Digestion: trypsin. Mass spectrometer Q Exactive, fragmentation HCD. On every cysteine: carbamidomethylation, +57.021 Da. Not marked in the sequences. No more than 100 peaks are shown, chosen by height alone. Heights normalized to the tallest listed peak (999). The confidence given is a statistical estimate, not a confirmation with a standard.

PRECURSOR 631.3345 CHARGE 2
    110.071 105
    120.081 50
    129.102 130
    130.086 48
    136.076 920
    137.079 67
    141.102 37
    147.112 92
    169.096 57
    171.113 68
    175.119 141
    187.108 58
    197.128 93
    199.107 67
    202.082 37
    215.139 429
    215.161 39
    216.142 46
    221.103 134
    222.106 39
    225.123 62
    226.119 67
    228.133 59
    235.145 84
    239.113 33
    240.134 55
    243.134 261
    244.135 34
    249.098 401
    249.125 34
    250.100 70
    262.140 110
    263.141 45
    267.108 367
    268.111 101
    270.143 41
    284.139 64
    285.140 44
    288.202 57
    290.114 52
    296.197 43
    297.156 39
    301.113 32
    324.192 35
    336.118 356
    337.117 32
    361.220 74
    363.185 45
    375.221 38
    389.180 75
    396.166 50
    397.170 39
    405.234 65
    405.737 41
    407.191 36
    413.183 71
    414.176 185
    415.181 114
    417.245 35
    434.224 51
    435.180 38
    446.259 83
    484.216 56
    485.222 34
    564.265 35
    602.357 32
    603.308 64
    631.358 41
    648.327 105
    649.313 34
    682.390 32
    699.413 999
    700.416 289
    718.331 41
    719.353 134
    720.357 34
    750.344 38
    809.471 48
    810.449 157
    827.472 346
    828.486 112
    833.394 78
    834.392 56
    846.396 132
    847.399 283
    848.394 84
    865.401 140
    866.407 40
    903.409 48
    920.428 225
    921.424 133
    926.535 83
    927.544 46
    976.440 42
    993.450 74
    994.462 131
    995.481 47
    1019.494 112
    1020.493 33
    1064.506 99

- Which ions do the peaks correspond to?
  m/z 175.119: y1 +R
m/z 361.220: y3 +SV
m/z 602.357: y5 +QL
m/z 699.413: y6 +P
m/z 827.472: y7 +Q
m/z 926.535: y8 +V
m/z 336.118: b3 +GDY
m/z 435.180: b4 +V
m/z 682.390: y6-NH3
m/z 809.471: y7-H2O
m/z 810.449: y7-NH3
m/z 405.234: y7-H2O++
m/z 407.191: a4
m/z 136.076: Imm-Y
m/z 137.079: Imm-Y isotope
m/z 405.737: y7-H2O++ isotope
m/z 700.416: y6 isotope
m/z 927.544: y8 isotope

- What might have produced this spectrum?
  GDYVQPQLSVR
ID confidence: 99%